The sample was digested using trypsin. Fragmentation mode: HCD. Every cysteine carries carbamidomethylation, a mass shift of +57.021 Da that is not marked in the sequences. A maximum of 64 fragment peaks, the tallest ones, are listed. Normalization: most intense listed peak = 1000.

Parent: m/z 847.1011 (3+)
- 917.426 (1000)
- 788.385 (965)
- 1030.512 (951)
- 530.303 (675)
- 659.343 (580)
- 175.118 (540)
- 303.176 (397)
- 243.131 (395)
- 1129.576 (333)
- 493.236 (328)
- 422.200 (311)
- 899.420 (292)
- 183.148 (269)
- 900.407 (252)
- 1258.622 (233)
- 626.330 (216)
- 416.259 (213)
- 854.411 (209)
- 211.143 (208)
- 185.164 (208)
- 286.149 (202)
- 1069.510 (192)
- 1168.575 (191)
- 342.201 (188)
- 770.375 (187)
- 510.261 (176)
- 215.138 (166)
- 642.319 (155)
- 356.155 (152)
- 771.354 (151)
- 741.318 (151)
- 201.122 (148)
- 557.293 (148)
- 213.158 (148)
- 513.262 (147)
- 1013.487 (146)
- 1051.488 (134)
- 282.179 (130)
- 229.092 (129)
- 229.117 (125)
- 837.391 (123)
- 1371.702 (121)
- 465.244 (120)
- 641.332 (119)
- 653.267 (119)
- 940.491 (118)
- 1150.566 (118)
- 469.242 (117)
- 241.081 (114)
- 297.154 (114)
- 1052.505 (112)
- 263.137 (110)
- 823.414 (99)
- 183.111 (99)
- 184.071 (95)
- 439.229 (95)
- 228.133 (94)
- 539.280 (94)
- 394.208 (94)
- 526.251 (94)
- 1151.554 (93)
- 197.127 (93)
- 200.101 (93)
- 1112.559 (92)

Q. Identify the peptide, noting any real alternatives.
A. GGNPLACAIGSAVLEVIEEENLQR (0.99)

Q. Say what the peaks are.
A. 175.118 y1, 183.148 int(PL-CO), 185.164 int(VL-CO), 201.122 int(EV-CO), 211.143 int(PL), 213.158 int(VL), 215.138 int(LE-CO), 228.133 int(NL), 229.092 b3, 229.117 int(EV), 243.131 int(LE), 282.179 int(PLA), 286.149 y2-NH3, 303.176 y2, 342.201 int(VLE), 416.259 y3, 422.200 b5-NH3, 439.229 b5, 493.236 b6-NH3, 510.261 b6, 530.303 y4, 626.330 int(PLACAI), 641.332 y5-H2O, 642.319 y5-NH3, 653.267 b7-NH3, 659.343 y5, 770.375 y6-H2O, 771.354 y6-NH3, 788.385 y6, 837.391 b9-NH3, 854.411 b9, 899.420 y7-H2O, 900.407 y7-NH3, 917.426 y7, 1013.487 y8-NH3, 1030.512 y8, 1051.488 b12-H2O, 1069.510 b12, 1112.559 y9-NH3, 1129.576 y9, 1150.566 b13-H2O, 1151.554 b13-NH3, 1168.575 b13, 1258.622 y10, 1371.702 y11

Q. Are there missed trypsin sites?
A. None.